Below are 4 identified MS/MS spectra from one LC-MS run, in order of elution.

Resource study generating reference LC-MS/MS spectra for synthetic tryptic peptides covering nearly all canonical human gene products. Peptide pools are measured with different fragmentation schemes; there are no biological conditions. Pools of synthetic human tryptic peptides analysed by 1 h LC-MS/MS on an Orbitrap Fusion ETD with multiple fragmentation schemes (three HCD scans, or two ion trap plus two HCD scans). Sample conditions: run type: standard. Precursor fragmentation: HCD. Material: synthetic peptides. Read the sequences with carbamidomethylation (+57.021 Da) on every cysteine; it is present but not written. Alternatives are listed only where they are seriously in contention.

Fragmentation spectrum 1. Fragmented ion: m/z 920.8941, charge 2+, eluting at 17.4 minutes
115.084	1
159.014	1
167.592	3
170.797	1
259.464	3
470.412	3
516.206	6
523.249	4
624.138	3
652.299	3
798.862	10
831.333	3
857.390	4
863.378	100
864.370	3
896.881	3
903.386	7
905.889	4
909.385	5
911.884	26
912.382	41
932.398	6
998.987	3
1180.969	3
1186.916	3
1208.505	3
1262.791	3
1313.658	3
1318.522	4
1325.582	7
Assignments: 516.21 -> b4+, 523.25 -> y5+, 652.30 -> y6+, 798.86 -> y14++, 863.38 -> y15++, 909.39 -> y8+, 911.88 -> p-H2O++, 912.38 -> p-NH3++, 932.40 -> b8+, 1318.52 -> b11+, 1325.58 -> y12+
Leading candidate: DERDSLSEQEESSSSR
Assignment confidence: 90%
Mods: none; Molecular formula: C69H113N23O36; Precursor error: +1.0 ppm; Share of listed intensity explained: 79%

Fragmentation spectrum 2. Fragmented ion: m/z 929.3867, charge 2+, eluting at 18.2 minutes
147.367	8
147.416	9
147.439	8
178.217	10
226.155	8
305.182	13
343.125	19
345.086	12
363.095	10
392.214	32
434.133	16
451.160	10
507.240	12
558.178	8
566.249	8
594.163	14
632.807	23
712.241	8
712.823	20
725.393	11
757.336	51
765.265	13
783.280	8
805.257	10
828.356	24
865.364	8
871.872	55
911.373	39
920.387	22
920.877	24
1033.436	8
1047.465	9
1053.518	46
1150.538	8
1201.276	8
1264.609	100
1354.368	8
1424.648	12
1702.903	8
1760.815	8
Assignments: 345.09 -> b3-H2O+, 363.10 -> b3+, 434.13 -> b4+, 594.16 -> b5+, 632.81 -> y11++, 712.82 -> y12++, 725.39 -> y6+, 805.26 -> b7+, 828.36 -> y14++, 871.87 -> y15++, 920.39 -> p-H2O++, 920.88 -> p-NH3++, 1053.52 -> y9+, 1150.54 -> y10-NH3+, 1264.61 -> y11+, 1424.65 -> y12+
Leading candidate: DSCACPNPCASTRYAK
Assignment confidence: 90%
Mods: only the fixed ones; Molecular formula: C73H116N24O27S3; Precursor error: -0.8 ppm; Share of listed intensity explained: 56%

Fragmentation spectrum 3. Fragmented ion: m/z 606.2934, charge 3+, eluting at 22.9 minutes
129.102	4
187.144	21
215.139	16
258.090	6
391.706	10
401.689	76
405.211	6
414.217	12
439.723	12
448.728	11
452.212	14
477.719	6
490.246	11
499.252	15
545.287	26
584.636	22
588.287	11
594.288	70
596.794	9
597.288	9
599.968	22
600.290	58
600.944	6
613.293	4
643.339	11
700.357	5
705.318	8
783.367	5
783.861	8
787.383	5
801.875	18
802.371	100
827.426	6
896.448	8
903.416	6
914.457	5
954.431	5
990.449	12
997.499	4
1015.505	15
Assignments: 187.14 -> a2+, 215.14 -> b2+, 258.09 -> int PC, 401.69 -> y6++, 405.21 -> b8-H2O++, 414.22 -> b8++, 448.73 -> b9-H2O++, 452.21 -> y7++, 499.25 -> b10-H2O++, 545.29 -> y4+, 600.29 -> p-H2O+++, 643.34 -> b6+, 705.32 -> y5+, 801.88 -> y14++, 802.37 -> y6+, 827.43 -> b8+, 896.45 -> b9-H2O+, 903.42 -> y7+, 914.46 -> b9+, 990.45 -> y8+, 997.50 -> b10-H2O+, 1015.51 -> b10+
Leading candidate: TLAKDNPSSTPCPLCR
Assignment confidence: 90%
Mods: only the fixed ones; Molecular formula: C74H125N23O26S2; Precursor error: -1.3 ppm; Share of listed intensity explained: 67%

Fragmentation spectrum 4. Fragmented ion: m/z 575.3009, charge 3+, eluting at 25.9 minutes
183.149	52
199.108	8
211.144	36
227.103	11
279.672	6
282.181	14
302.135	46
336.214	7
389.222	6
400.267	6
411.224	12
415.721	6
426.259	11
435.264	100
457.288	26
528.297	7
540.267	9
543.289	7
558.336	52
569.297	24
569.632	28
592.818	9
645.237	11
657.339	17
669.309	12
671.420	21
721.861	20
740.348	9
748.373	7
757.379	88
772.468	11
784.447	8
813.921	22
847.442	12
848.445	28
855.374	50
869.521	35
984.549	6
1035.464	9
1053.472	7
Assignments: 183.15 -> a2+, 199.11 -> int PT, 211.14 -> b2+, 279.67 -> y5++, 282.18 -> b3+, 336.21 -> y6++, 400.27 -> y3+, 411.22 -> b4+, 426.26 -> y8-H2O++, 435.26 -> y8++, 457.29 -> y4+, 528.30 -> y10++, 540.27 -> b5+, 558.34 -> y5+, 569.30 -> p-H2O+++, 569.63 -> p-H2O+++ M+1, 592.82 -> y11++, 657.34 -> y12++, 669.31 -> b6+, 671.42 -> y6+, 721.86 -> y13++, 740.35 -> b7+, 748.37 -> y14-H2O++, 757.38 -> y14++, 772.47 -> y7+, 813.92 -> y15++, 855.37 -> b8+, 869.52 -> y8+, 984.55 -> y9+, 1035.46 -> b10-H2O+, 1053.47 -> b10+
Leading candidate: PLAEEEADPTLTGPRK
Assignment confidence: 99%
Mods: none; Molecular formula: C74H122N20O27; Precursor error: +1.2 ppm; Share of listed intensity explained: 84%